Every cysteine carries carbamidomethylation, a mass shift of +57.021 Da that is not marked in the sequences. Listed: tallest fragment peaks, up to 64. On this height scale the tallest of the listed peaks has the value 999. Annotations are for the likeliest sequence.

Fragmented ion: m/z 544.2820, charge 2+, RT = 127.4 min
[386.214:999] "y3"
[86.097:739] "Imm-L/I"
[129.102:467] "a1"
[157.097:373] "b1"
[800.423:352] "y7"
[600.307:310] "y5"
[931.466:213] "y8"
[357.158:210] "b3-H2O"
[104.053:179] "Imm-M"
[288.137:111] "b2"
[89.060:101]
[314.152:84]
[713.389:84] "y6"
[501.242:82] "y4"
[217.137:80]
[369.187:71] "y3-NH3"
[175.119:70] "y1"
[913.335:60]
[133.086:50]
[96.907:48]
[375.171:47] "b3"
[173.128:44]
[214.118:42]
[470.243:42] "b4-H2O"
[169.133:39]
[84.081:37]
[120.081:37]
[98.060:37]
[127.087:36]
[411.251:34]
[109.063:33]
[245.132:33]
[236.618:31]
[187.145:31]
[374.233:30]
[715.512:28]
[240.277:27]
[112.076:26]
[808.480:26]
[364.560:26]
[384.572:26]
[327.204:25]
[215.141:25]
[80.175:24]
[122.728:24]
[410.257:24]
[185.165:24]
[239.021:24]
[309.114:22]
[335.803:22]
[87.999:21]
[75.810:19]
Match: [+43.0058]-IMSIVDPNR
Match confidence: 90%
Could also be: n/a
PTMs: carbamylation on the N-terminus
Elemental formula: C45H78N14O15S
Intensity explained: 77%
Cleavages seen: 7 of 8
Organism: Rattus norvegicus

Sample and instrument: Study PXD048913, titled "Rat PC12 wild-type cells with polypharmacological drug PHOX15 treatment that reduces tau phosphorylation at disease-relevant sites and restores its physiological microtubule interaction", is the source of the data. Material from Rattus norvegicus was analysed. The study tests whether the 2-phenyloxazole compound PHOX15, which inhibits tau aggregation and the tau kinases GSK3β and Cdk5, changes protein levels and phosphorylation in neuronal cells. Neuronally differentiated rat PC12 cells were treated with PHOX15 or DMSO carrier and analysed by label-free proteomics and TiO2-enriched phosphoproteomics. Enzyme used for proteolysis: trypsin. Acquisition was done on Q Exactive.